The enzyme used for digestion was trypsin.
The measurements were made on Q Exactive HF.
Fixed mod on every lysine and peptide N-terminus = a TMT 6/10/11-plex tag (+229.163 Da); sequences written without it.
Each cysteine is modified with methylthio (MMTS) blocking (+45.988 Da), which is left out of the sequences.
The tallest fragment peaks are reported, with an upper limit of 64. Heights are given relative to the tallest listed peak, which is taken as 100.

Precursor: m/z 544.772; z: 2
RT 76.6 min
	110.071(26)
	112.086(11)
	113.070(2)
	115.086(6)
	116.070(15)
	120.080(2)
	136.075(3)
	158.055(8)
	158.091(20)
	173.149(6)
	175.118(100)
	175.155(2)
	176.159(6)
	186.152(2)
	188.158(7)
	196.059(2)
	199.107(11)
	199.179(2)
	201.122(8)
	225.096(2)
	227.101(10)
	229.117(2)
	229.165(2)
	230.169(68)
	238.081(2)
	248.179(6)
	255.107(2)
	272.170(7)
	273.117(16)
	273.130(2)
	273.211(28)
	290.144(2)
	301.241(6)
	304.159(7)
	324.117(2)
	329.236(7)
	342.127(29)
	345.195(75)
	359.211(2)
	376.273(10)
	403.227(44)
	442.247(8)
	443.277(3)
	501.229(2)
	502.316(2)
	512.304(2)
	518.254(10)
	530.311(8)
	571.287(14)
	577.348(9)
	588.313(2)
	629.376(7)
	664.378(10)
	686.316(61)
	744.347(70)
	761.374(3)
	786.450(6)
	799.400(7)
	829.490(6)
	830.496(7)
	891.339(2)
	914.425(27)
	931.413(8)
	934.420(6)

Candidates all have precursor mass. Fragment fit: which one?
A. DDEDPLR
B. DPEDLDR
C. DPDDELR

DPEDLDR, choice B. b and y ions matched in the spectrum: 4 for A, 11 for B and 5 for C.

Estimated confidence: very strong
Fragment matches:
- imm R-NH3, 112.086
- y1-NH3, 158.091
- y1, 175.118
- PE-CO internal, 199.107
- DL-CO internal, 201.122
- PE internal, 227.101
- DL internal, 229.117
- cleaved tag, 230.169
- y2-NH3, 273.117
- y2, 290.144
- PED-H2O internal, 324.117
- PED internal, 342.127
- b1, 345.195
- y3, 403.227
- b2, 442.247
- y4-NH3, 501.229
- y4, 518.254
- b3, 571.287
- b4, 686.316
- y6, 744.347
- b5, 799.400
- b6, 914.425